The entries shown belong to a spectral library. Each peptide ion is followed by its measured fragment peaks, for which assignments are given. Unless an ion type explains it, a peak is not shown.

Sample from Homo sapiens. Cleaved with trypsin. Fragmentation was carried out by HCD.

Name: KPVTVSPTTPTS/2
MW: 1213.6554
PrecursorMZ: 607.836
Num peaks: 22
171.113 24 internal-PT-CO
181.098 3 internal-PT-H2O
189.087 3 y2-H2O
199.108 50 internal-PT
207.098 16 y2
286.140 18 y3-H2O
304.151 100 y3
307.213 3 b3-H2O
325.224 4 b3
387.189 3 y4-H2O
405.199 8 y4
426.272 4 b4
447.259 4 b9-H2O^2+
525.340 14 b5
594.363 4 b6-H2O
603.299 4 y6
612.372 18 b6
792.464 4 b8-H2O
810.474 13 b8
883.525 3 a9
893.509 30 b9-H2O
911.520 73 b9
Estimated confidence: confident